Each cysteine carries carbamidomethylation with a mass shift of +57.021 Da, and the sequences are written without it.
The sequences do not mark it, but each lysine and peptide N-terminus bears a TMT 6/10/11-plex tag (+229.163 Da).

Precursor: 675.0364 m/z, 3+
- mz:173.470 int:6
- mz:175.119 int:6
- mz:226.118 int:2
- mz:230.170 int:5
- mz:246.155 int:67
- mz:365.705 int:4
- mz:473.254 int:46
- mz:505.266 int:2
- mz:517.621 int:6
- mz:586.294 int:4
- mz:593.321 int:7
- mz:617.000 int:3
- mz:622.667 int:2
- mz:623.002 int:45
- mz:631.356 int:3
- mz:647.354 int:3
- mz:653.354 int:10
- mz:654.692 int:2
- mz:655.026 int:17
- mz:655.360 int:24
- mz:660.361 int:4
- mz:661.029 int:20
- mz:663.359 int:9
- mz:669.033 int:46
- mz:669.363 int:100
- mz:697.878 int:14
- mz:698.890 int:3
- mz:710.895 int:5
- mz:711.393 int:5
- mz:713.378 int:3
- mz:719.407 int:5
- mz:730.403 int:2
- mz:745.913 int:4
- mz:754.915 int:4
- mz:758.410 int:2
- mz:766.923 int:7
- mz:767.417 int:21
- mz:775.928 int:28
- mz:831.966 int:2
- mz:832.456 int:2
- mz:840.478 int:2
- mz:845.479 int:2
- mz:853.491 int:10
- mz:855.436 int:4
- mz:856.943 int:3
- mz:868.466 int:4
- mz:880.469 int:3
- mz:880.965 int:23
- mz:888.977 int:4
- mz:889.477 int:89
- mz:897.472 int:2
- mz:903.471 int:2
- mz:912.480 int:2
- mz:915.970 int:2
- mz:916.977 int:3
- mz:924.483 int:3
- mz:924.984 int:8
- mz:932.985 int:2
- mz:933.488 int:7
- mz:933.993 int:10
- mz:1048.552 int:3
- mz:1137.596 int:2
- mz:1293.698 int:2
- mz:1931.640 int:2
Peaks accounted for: 175.119 = y1 +R, 246.155 = y2 +A, 586.294 = y5 +PQD, 1293.698 = y12, 647.354 = y12(2+), 775.928 = y14(2+) +TR, 517.621 = y14(3+), 473.254 = b3 +AGD, 730.403 = b5 +TR, 365.705 = b5(2+), 719.407 = b12(2+), 831.966 = b14(2+) +PQ, 889.477 = b15(2+) +D, 766.923 = y14-18(2+), 767.417 = y14-17(2+), 713.378 = b5-17, 505.266 = b8-17(2+), 710.895 = b12-17(2+), 880.469 = b15-18(2+), 880.965 = b15-17(2+), 669.033 = precursor-18(3+), 669.363 = precursor-17(3+), 226.118 = PQ internal, 230.170 = whole tag, 711.393 = b12-17(2+)+i
Best candidate: AGDTRPQAAIARPQDAR (90%)
Monoisotopic mass: 2022.0922 Da | Mass error: -2.4 ppm | Intensity explained: 65% | Bonds covered: 6 of 16 | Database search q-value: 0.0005 | Protein's organism: Chaetomium thermophilum | Precursor neutral mass: 2022.087 Da

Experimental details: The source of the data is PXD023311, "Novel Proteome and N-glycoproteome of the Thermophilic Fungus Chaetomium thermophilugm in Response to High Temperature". The sample was taken from Thermochaetoides thermophila. Sample details: strain: CGMCC 3.17990; material: mycelium; medium: CCM medium; time: 3 days growth; temperature: 30, 50 and 55 °C mixed in one TMT set; fraction: 7. The digest was prepared with trypsin. The measurements used Q Exactive Plus as the mass spectrometer and HCD for fragmentation.